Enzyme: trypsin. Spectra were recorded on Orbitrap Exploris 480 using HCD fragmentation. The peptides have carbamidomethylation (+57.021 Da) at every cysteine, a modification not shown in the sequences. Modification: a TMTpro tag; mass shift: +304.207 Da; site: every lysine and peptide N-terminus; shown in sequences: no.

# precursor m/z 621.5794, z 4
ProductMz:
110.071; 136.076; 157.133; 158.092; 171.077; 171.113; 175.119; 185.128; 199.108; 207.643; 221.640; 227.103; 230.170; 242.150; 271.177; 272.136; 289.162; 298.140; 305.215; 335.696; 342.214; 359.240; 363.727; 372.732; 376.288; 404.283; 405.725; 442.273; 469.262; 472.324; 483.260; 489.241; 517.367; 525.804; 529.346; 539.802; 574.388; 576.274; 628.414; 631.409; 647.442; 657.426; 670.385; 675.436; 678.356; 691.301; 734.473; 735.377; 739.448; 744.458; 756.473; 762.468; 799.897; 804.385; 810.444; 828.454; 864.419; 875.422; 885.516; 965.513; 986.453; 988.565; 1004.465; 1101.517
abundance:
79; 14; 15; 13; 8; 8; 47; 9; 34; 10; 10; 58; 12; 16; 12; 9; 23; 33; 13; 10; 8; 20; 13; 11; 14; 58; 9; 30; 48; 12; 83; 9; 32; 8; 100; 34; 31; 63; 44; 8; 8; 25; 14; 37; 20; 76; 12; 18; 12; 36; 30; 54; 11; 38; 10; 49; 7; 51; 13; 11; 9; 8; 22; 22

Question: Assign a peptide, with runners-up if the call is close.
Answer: HIDSAHLYNNEEQVGLAIR
Conf.: confident, 99%

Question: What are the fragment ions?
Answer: 110.07 -> H immonium, 136.08 -> Y immonium, 157.13 -> internal-LA-28, 158.09 -> y1-17, 171.11 -> internal-GL, 175.12 -> y1, 185.13 -> internal-LA, 221.64 -> b1(2+), 242.15 -> internal-GLA, 271.18 -> y2-17, 305.22 -> tag ion, 335.70 -> b3(2+), 342.21 -> y3-17, 359.24 -> y3, 405.73 -> b5-18(2+), 442.27 -> b1, 472.32 -> y4, 483.26 -> b6(2+), 529.35 -> y5, 539.80 -> b7(2+), 628.41 -> y6, 670.39 -> b3, 678.36 -> b9(2+), 735.38 -> b10(2+), 739.45 -> y7-17, 756.47 -> y7, 799.90 -> b11(2+), 810.44 -> b5-18, 828.45 -> b5, 864.42 -> b12(2+), 885.52 -> y8, 965.51 -> b6

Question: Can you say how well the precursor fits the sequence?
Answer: Against the calculated m/z of 621.5795, the error is -0.2 ppm.

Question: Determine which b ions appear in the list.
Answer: b1, b3, b5, b6, b7, b9, b10, b11 and b12.

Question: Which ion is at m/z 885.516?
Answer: At m/z 885.516: y8, corresponding to the last 8 residues (EQVGLAIR), charge 1+.